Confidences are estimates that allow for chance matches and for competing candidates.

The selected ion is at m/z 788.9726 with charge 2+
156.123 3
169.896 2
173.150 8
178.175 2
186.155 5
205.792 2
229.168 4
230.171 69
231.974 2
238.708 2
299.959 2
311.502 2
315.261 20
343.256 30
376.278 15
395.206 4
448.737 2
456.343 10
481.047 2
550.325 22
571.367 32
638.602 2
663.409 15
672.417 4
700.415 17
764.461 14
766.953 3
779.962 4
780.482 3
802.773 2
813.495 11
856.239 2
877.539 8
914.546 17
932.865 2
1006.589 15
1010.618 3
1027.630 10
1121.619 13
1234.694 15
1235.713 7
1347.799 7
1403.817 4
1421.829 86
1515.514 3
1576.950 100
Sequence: [+229.1629]-ILDELTLC[+71.0371]K[+229.1629]
Estimated probability: 99%
Competing matches: none found
Molecular formula: C65[13C]8H127N13[15N]2O20S
Theoretical neutral mass: 1575.9312 Da
Precursor mass error: -0.3 ppm
Matched intensity: 72%
Cleavages seen: 8 of 8
Neutral mass: 1575.931 Da
Matched peaks:
- y1+, 376.278
- y2+, 550.325
- y3+, 663.409
- y4+, 764.461
- y5+, 877.539
- y6+, 1006.589
- y7+, 1121.619
- y8+, 1234.694
- b1+, 343.256
- b2+, 456.343
- b3+, 571.367
- b4+, 700.415
- b5+, 813.495
- b6+, 914.546
- b7+, 1027.630
- a1+, 315.261
- a4+, 672.417
- parent-H2O++, 779.962
- parent+, 1576.950
- cleaved tag, 230.171

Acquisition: Sample organism: Mus musculus. Digest: trypsin. Which instrument? LTQ Orbitrap Velos. Multiply charged fragments may be listed at their singly charged m/z, since the data were charge-deconvoluted.